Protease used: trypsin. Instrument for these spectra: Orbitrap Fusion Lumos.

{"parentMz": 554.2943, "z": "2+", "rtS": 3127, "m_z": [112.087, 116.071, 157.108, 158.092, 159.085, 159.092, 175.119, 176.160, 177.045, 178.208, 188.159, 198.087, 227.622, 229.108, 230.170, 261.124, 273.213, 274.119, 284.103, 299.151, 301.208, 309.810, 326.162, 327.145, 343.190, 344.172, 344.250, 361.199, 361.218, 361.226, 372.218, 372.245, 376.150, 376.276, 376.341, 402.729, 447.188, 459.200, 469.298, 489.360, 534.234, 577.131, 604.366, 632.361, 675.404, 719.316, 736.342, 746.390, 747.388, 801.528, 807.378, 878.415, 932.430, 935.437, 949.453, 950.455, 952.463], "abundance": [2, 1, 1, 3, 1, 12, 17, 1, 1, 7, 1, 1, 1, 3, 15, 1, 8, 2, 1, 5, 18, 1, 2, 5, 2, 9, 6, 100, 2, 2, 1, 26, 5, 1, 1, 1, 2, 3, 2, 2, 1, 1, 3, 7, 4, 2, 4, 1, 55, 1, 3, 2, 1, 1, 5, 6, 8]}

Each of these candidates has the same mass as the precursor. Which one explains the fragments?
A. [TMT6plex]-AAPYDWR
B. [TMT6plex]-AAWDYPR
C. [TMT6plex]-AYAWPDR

The answer is A.

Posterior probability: 0.99
Annotation:
112.087  imm R-NH3
157.108  y1-H2O
158.092  y1-NH3
159.092  imm W
175.119  y1
230.170  tag ion
261.124  int PY
273.213  a1
301.208  b1
343.190  y2-H2O
344.172  y2-NH3
344.250  a2
361.199  y2
372.245  b2
376.150  int PYD
447.188  int APYD
459.200  y3-NH3
469.298  b3
604.366  a4
632.361  b4
719.316  y5-NH3
736.342  y5
747.388  b5
807.378  y6